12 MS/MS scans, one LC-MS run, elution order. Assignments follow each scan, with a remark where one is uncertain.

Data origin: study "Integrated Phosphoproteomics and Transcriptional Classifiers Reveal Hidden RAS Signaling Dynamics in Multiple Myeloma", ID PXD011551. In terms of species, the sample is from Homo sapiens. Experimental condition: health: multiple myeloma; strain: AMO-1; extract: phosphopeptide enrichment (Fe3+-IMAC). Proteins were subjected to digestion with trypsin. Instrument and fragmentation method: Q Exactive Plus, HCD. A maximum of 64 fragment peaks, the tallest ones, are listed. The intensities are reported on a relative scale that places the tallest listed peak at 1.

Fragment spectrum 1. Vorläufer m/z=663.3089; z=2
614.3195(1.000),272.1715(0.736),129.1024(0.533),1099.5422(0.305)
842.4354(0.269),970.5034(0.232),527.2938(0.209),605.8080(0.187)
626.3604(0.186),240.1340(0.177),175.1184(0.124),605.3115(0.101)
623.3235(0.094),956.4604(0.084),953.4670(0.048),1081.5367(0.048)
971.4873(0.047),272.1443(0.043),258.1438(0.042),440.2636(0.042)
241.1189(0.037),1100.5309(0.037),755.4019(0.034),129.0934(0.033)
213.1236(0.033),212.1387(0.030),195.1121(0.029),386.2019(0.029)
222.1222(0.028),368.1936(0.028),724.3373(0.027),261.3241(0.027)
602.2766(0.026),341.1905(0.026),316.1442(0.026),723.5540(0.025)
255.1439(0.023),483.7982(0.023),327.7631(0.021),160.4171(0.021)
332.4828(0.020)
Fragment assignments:
175.1184	y1
240.1340	b2-H2O
241.1189	b2-NH3
255.1439	y2-NH3
258.1438	b2
272.1715	y2
341.1905	y3-H3PO4
368.1936	b3-H2O
386.2019	b3
440.2636	y4-H3PO4
527.2938	y5-H3PO4
602.2766	b5
614.3195	parent-H3PO4^2
626.3604	y6-H3PO4
724.3373	y6
755.4019	y7-H3PO4
842.4354	y8-H3PO4
956.4604	b9-H3PO4
1099.5422	y10-H3PO4
Proposed peptide: KEQSEVSVS[Phospho]PR [99%]

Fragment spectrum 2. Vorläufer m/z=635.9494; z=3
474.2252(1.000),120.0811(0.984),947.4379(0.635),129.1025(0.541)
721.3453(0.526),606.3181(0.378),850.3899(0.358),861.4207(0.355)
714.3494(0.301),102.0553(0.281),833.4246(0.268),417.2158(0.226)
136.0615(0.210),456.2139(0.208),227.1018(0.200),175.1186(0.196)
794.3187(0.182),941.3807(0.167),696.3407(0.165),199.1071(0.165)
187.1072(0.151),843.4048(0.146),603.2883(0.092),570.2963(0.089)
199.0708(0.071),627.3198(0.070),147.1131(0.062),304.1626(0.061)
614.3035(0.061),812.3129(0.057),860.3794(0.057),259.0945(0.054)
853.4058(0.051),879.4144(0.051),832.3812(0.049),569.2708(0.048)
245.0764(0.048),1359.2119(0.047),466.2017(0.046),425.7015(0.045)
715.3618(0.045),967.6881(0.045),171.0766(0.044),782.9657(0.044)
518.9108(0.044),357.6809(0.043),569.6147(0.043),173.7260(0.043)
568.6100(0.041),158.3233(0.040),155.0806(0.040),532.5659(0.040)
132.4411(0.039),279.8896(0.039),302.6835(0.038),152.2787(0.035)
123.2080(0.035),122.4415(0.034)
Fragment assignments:
102.0553	imm E
120.0811	imm F
175.1186	y1
199.1071	internal PE-CO
227.1018	internal PE
245.0764	internal ED
304.1626	y2
357.6809	b8-H3PO4^2
425.7015	y7^2
474.2252	y8^2
570.2963	b6-H3PO4
603.2883	parent-H3PO4^3
606.3181	y5
627.3198	b7-H3PO4
714.3494	b8-H3PO4
721.3453	y6
794.3187	b8-H2O
832.3812	y7-H2O
850.3899	y7
861.4207	b9-H3PO4
941.3807	b9-H2O
947.4379	y8
Proposed peptide: ASSRVS[Phospho]GSFPEDSSKER [45%] / ASS[Phospho]RVSGSFPEDSSKER [30%] / AS[Phospho]SRVSGSFPEDSSKER [25%]

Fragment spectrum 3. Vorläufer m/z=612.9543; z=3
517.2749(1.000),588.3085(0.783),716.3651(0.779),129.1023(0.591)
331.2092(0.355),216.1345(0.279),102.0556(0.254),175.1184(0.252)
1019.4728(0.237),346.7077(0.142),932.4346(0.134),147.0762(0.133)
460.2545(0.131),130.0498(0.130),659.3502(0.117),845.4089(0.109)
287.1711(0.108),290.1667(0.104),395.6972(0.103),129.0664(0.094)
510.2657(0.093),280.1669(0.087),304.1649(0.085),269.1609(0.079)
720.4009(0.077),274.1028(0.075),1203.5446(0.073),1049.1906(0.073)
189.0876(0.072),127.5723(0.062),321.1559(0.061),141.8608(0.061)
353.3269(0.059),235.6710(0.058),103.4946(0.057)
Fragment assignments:
102.0556	imm E
129.0664	internal GA
175.1184	y1
216.1345	b2
269.1609	b3-H2O
274.1028	internal SEG
287.1711	b3
304.1649	b7-H3PO4^2
331.2092	y3
460.2545	y4
510.2657	b6-H3PO4
517.2749	y5
588.3085	y6
659.3502	y7
716.3651	y8
720.4009	b8-H3PO4
845.4089	y9
932.4346	y10
1019.4728	y11
Proposed peptide: SKAPGS[Phospho]PLSSEGAAGEGVR [99%]

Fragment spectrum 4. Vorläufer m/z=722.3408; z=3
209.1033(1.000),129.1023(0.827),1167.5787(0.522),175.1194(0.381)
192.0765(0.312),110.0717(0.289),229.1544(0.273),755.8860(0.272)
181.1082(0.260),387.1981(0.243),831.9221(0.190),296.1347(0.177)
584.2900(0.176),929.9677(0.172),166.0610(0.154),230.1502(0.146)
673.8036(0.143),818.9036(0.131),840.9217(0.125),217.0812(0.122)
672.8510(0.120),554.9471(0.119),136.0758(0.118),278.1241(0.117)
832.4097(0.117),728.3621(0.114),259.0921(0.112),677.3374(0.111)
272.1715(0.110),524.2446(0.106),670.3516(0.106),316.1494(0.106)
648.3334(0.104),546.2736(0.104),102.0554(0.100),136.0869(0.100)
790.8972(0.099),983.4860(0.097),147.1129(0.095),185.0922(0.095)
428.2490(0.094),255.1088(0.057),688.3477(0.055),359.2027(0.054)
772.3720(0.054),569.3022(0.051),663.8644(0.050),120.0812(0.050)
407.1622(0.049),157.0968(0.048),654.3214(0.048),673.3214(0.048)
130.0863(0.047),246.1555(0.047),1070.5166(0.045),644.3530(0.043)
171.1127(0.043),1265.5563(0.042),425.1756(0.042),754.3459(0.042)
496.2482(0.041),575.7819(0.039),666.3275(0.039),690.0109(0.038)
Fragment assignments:
102.0554	imm E
110.0717	imm H
120.0812	imm F
157.0968	internal PS-CO
175.1194	y1
181.1082	a2
185.0922	internal PS
209.1033	b2
217.0812	internal SE
230.1502	internal TK
278.1241	b3-H2O
296.1347	b3
316.1494	internal SEV
387.1981	y3
407.1622	b4-H2O
425.1756	b4
496.2482	a5
524.2446	b5
569.3022	y5-H3PO4
584.2900	y11-H3PO4^2
648.3334	y12-H3PO4^2
670.3516	y6-H3PO4
754.3459	b7-H2O
772.3720	b7
840.9217	b16-H3PO4^2
929.9677	y17-H3PO4^2
983.4860	y9-H3PO4
1070.5166	y10-H3PO4
1167.5787	y11-H3PO4
1265.5563	y11
Proposed peptide: AHSEVFTKPSGQQTLS[Phospho]PDR [95%]

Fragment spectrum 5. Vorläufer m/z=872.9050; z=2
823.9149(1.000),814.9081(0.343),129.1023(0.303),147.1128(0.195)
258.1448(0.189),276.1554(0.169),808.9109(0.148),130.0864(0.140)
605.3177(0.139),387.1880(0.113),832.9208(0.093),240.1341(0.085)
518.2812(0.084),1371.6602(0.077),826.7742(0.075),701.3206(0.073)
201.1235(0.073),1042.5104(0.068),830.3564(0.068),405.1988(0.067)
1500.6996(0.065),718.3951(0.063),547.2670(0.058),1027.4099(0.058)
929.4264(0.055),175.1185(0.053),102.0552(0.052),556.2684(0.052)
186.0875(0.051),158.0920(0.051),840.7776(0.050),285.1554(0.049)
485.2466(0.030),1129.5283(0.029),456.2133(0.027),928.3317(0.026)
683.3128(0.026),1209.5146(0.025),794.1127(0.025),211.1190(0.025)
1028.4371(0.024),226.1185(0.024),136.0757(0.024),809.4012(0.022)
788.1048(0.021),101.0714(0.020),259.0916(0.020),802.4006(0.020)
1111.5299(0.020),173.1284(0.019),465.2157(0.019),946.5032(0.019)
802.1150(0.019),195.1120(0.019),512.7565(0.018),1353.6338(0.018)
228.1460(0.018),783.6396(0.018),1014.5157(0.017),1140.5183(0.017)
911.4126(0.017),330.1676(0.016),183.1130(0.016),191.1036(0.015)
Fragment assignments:
102.0552	imm E
129.1023	y1-H2O
130.0864	y1-NH3
147.1128	y1
173.1284	internal LS-CO
183.1130	internal LS-H2O
201.1235	internal LS
211.1190	b2-NH3
228.1460	b2
258.1448	y2-H2O
259.0916	internal EE
276.1554	y2
330.1676	internal SLE
387.1880	y3-H2O
405.1988	y3
465.2157	b9-H3PO4^2
485.2466	b5-H3PO4
518.2812	y4
605.3177	y5
701.3206	b7-H3PO4
718.3951	y6
823.9149	parent-H3PO4^2
830.3564	b8-H3PO4
928.3317	b8
929.4264	b9-H3PO4
946.5032	y8
1027.4099	b9
1042.5104	b10-H3PO4
1209.5146	b11-H2O
1371.6602	b13-H3PO4
1500.6996	b14-H3PO4
Proposed peptide: ARTSS[Phospho]TDEVLSLEEK [40%] / ARTS[Phospho]STDEVLSLEEK [25%] / ART[Phospho]SSTDEVLSLEEK [15%] / ARTSST[Phospho]DEVLSLEEK [15%]

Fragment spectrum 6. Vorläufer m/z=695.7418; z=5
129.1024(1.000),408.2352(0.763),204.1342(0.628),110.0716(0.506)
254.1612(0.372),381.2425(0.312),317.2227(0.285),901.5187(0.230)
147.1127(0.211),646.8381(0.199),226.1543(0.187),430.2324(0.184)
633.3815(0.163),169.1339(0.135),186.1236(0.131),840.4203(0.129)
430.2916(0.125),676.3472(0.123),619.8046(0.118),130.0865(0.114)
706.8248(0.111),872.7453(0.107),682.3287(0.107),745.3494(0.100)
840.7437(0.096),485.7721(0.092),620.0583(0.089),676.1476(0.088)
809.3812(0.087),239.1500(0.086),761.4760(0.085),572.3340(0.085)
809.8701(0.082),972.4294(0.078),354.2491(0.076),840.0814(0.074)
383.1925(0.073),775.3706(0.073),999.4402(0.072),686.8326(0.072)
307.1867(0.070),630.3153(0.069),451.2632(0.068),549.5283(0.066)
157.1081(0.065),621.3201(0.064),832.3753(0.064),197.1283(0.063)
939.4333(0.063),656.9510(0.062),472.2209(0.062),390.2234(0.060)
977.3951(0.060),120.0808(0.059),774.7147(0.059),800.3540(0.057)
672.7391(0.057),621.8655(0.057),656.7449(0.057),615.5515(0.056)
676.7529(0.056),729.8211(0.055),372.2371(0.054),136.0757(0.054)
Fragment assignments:
110.0716	imm H
120.0808	imm F
129.1024	y1-H2O
130.0865	y1-NH3
147.1127	y1
169.1339	internal PV-CO
186.1236	y2-H2O
197.1283	internal PV
204.1342	y2
226.1543	internal PK
254.1612	b2
307.1867	b3-H2O
317.2227	y3
354.2491	internal PKK
381.2425	b7-H3PO4^2
383.1925	internal PVGE
408.2352	b4-H3PO4
430.2324	b7^2
451.2632	y8^2
472.2209	internal PC[Carbamidomethyl]TI
485.7721	y9-H3PO4^2
572.3340	b11-H3PO4^2
621.3201	b11^2
621.8655	b12-H3PO4^2
633.3815	b6-H3PO4
646.8381	y12-H3PO4^2
676.1476	parent-H3PO4^5
676.3472	parent-H3PO4^5 13C
686.8326	y12-H2O^2
745.3494	y20^3
761.4760	b7-H3PO4
809.3812	y15-H2O^2
809.8701	y15-NH3^2
872.7453	y24^3
901.5187	y8
Proposed peptide: RPAT[Phospho]PKKPVGEVHSQFSTGHANS[Phospho]PC[Carbamidomethyl]TIIIGK [80%]

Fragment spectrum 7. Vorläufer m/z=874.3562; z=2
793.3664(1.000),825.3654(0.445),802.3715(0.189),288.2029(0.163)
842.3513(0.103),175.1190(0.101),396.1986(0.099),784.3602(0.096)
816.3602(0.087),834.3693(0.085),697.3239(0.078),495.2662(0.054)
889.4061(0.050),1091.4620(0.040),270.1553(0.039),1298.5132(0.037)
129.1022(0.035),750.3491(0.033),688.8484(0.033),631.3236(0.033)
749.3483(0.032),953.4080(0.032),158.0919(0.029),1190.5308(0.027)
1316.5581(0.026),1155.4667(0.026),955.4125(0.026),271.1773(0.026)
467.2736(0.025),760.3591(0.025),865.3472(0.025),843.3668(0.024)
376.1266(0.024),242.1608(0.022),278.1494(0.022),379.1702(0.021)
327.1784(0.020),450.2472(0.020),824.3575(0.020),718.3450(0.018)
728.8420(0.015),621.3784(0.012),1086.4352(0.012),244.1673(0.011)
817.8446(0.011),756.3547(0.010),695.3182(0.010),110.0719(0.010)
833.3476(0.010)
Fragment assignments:
158.0919	y1-NH3
175.1190	y1
242.1608	a2
270.1553	b2
271.1773	y2-NH3
288.2029	y2
327.1784	b3
396.1986	b4-H3PO4
495.2662	b5-H3PO4
631.3236	y5-CH4SO
695.3182	y5
697.3239	b7-H3PO4
817.8446	y13^2
824.3575	y6
825.3654	parent-H3PO4^2
842.3513	parent-CH4SO^2
865.3472	parent-H2O^2
889.4061	y7-CH4SO
953.4080	y7
955.4125	b9-H3PO4
1086.4352	b10-H3PO4
1091.4620	y9-CH4SO
1155.4667	y9
1190.5308	y10-CH4SO
Proposed peptide: [Acetyl]-ARGS[Phospho]VSDEEMM[Oxidation]ELR [55%] / [Acetyl]-ARGS[Phospho]VSDEEM[Oxidation]MELR [40%]

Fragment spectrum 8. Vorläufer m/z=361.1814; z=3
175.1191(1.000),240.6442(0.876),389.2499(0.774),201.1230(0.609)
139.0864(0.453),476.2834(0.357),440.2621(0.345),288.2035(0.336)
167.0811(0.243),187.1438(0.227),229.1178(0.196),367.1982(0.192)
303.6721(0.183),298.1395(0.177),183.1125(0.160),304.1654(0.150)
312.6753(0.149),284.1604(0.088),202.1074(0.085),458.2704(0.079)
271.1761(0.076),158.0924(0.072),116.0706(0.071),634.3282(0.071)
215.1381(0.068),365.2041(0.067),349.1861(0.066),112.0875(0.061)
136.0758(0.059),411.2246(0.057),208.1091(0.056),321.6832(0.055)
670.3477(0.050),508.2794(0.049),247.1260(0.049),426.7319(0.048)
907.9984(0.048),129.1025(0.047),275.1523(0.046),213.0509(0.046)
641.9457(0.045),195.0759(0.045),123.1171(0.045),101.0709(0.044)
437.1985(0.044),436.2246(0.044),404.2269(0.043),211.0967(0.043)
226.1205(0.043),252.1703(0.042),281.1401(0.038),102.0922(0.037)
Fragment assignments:
112.0875	imm R-NH3
158.0924	y1-NH3
175.1191	y1
187.1438	internal TL-CO
201.1230	a2
215.1381	internal TL
229.1178	b2
271.1761	y2-NH3
288.2035	y2
321.6832	y6-H3PO4^2
389.2499	y3
411.2246	b4-H3PO4
458.2704	y4-H2O
476.2834	y4
508.2794	b5-H3PO4
Proposed peptide: IDIS[Phospho]PSTLR [99%]

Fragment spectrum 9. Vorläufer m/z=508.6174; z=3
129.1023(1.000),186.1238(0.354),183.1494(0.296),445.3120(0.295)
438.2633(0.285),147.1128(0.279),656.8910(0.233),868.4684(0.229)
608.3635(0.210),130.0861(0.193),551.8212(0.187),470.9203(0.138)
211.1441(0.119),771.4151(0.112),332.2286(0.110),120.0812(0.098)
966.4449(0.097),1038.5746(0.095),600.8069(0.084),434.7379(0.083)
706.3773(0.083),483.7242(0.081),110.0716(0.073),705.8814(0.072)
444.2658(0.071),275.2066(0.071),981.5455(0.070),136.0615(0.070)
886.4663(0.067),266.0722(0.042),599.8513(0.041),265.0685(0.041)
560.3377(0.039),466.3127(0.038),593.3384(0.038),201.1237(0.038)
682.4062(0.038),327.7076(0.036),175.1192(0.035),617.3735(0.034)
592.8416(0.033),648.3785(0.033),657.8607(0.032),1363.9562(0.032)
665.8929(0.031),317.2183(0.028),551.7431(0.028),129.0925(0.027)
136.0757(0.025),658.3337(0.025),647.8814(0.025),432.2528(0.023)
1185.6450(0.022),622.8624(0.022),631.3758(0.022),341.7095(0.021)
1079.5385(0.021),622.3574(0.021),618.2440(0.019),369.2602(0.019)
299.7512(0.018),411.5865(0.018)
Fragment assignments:
120.0812	imm F
129.1023	y1-H2O
130.0861	y1-NH3
147.1128	y1
183.1494	a2
211.1441	b2
275.2066	y2
332.2286	y3
369.2602	internal LVR
445.3120	y4
466.3127	internal PLVR
470.9203	y12^3
551.8212	y10-H3PO4^2
560.3377	y5
600.8069	y10^2
608.3635	y11-H3PO4^2
631.3758	y6
656.8910	y12-H3PO4^2
705.8814	y12^2
706.3773	y12^2 13C
981.5455	b9-H3PO4
1079.5385	b9
Proposed peptide: IPLVRS[Phospho]FADIGKK [75%] / IPIVRS[Phospho]FADIGKK [25%]

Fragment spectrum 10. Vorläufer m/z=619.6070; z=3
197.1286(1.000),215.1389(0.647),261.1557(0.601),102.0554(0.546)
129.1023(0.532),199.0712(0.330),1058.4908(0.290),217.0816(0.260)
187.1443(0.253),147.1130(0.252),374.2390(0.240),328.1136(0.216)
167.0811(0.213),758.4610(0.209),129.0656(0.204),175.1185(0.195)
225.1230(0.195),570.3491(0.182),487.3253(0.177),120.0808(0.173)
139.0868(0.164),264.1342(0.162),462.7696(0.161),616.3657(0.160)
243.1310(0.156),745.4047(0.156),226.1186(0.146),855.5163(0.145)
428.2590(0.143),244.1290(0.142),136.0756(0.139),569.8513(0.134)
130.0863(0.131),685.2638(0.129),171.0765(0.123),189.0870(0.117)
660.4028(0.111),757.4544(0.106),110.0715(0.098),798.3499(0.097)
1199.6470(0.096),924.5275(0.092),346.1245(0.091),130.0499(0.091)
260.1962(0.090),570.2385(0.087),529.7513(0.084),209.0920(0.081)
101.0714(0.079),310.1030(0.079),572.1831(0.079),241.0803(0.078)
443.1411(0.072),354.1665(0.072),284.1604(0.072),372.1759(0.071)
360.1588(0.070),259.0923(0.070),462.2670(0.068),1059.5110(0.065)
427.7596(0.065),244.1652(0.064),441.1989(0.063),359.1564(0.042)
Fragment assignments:
102.0554	a1
129.1023	y1-H2O
130.0863	y1-NH3
147.1130	y1
215.1389	a2
225.1230	b2-H2O
243.1310	b2
244.1290	y2-NH3
244.1652	y4^2
261.1557	y2
328.1136	internal ESE-H2O
346.1245	internal ESE
354.1665	b3-H2O
372.1759	b3
374.2390	y3
441.1989	b4-H2O
487.3253	y4
529.7513	y9-H3PO4^2
570.2385	b5-H2O
616.3657	y5
745.4047	y6
798.3499	b7-H2O
1058.4908	y9-H3PO4
Proposed peptide: EIESEIDS[Phospho]EEELINK [95%]

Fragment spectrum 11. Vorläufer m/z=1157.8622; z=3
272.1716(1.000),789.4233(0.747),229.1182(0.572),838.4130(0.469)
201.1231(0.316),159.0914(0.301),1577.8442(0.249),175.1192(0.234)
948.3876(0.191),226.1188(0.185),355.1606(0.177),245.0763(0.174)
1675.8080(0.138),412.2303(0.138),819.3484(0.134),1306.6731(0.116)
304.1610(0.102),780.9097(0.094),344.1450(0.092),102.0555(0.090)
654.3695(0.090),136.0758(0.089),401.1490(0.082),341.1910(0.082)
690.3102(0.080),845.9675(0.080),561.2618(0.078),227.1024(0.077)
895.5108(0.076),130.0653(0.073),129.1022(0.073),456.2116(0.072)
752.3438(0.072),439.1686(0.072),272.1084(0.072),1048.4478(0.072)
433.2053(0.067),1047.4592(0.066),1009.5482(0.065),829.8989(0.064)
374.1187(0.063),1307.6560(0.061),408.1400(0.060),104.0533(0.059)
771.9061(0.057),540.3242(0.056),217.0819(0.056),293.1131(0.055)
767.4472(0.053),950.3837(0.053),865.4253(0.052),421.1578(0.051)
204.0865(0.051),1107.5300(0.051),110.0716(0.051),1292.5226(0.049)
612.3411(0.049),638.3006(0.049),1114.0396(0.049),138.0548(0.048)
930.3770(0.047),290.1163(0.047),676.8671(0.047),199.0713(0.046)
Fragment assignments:
102.0555	imm E
104.0533	imm M
159.0914	imm W
175.1192	y1
201.1231	a2
226.1188	internal PQ
229.1182	b2
272.1716	y2
341.1910	y3-H3PO4
355.1606	internal PQE
412.2303	y4-H3PO4
421.1578	y3-H2O
439.1686	y3
456.2116	internal PQET
540.3242	y5-H3PO4
612.3411	y11-H3PO4^2
638.3006	y5
654.3695	y6-H3PO4
676.8671	y12-H3PO4^2
752.3438	y6
767.4472	y7-H3PO4
789.4233	y14-H3PO4^2
829.8989	y14-NH3^2
838.4130	y14^2
845.9675	y15-H3PO4^2
865.4253	y7
895.5108	y8-H3PO4
950.3837	b9
1009.5482	y9-H3PO4
1107.5300	y9
1577.8442	y14-H3PO4
1675.8080	y14
Proposed peptide: VEM[Oxidation]GTSSQNDVDMSWIPQETLNQINKAS[Phospho]PR [55%] / VEMGTSSQNDVDM[Oxidation]SWIPQETLNQINKAS[Phospho]PR [45%]

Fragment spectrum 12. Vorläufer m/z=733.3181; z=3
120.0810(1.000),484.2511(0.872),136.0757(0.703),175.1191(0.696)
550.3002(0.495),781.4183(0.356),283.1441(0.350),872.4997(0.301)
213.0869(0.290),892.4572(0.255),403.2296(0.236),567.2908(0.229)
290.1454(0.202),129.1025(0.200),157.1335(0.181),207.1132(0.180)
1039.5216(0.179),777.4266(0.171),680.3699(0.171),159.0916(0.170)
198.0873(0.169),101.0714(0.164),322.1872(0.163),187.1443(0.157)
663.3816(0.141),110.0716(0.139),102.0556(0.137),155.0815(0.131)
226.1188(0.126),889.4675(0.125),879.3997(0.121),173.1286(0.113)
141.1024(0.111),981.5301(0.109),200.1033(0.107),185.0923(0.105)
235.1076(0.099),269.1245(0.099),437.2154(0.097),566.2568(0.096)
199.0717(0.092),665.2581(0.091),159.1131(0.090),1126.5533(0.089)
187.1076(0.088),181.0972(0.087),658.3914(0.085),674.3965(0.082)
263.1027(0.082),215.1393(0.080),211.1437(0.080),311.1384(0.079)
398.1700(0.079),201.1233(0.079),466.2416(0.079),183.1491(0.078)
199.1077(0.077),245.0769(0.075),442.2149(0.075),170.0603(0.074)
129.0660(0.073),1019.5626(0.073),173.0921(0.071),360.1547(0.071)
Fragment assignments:
101.0714	imm Q
102.0556	imm E
120.0810	imm F
159.1131	a2
175.1191	y1
187.1076	b2
290.1454	y2
403.2296	y3
550.3002	y4
663.3816	y5
777.4266	y6
892.4572	y7
1039.5216	y8
1126.5533	y9
Proposed peptide: VSSQAEDTS[Phospho]SSFDNLFIDR [25%] / VSS[Phospho]QAEDTSSSFDNLFIDR [25%] / VSSQAEDTSS[Phospho]SFDNLFIDR [20%] / VSSQAEDT[Phospho]SSSFDNLFIDR [20%]